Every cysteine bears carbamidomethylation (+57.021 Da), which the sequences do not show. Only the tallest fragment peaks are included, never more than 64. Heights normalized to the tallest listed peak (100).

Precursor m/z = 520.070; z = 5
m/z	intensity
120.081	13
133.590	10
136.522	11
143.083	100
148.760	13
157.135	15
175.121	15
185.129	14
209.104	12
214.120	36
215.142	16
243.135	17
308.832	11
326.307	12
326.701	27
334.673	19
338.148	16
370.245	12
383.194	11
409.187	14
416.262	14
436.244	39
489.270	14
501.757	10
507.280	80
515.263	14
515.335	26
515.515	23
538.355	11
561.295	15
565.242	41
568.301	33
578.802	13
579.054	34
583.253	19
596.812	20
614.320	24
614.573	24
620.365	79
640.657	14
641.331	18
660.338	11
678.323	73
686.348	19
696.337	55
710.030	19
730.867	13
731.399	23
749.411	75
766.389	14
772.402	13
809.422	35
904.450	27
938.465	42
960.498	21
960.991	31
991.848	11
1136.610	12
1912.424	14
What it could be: {"AAAAALAHLVERDGDPDAAEHVLQR": 0.90}
Chemical formula: C110H178N36O37; Matched intensity: 26%; Bonds covered: 10 of 24; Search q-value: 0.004; Protein match: EIF-2-alpha kinase activator GCN1 (LOC113504678, A0A7E5WRW0); Protein positions: 1239-1263; Neutral mass: 2595.314 Da; Residues whose order the peaks leave open: A4-L6, L9-D15, P16-E20, L23-Q24
Annotation:
143.083 b2
175.121 y1
214.120 b3
326.701 y5^2
338.148 int AEH
409.187 int AAEH
416.262 y3
515.335 y4
568.301 y10^2
640.657 y17^3
686.348 y18^3
710.030 y19^3
960.498 y17^2
960.991 y17^2 isotope

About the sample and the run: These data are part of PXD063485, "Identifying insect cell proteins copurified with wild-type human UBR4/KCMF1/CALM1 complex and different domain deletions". The sample comes from Trichoplusia ni. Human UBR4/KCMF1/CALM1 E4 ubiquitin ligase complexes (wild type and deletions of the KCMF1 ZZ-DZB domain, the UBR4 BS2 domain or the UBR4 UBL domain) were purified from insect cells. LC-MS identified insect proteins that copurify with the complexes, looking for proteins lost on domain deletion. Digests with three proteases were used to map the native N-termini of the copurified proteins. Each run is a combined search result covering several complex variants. The sample: strain: High Five cells; material: purified recombinant human UBR4/KCMF1/CALM1 complex with copurified insect proteins; extract: HisTrap affinity and size-exclusion purification. Enzyme: trypsin. Acquisition: HCD on Orbitrap Exploris 480.